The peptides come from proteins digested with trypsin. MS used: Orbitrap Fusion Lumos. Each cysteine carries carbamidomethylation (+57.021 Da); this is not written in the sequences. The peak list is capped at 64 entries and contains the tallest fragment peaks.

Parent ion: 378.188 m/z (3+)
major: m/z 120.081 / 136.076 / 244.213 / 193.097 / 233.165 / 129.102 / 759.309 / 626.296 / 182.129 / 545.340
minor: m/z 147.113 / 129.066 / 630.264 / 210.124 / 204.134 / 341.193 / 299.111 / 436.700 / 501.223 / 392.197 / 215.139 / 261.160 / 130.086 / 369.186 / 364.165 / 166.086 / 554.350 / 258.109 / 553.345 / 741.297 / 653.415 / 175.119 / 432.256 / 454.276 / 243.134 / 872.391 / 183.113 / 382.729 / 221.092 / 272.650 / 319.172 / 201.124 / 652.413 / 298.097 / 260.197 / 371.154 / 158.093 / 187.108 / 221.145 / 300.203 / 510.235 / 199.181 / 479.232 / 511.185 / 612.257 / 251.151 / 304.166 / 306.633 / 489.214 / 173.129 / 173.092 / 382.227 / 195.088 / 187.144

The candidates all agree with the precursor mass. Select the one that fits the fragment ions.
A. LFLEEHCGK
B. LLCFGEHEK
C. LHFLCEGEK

Selected: A, LFLEEHCGK. Counting the matched b and y ions gives 10 for A, 2 for B and 3 for C.

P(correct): 99%
Interpreted peaks: 147.113 y1; 204.134 y2; 364.165 y3; 501.223 y4; 630.264 y5; 759.309 y6; 872.391 y7; 436.700 y7(2+); 510.235 y8(2+); 261.160 b2; 129.102 y1-18; 130.086 y1-17; 187.108 y2-17; 612.257 y5-18; 306.633 y5-18(2+); 741.297 y6-18; 371.154 y6-18(2+); 233.165 a2; 120.081 imm. F
Likely co-fragmented peptide: GYGAEVVLHGK/3 at m/z 377.21, with 221.092 b2; 341.193 y3; 454.276 y4; 553.345 y5; 652.413 y6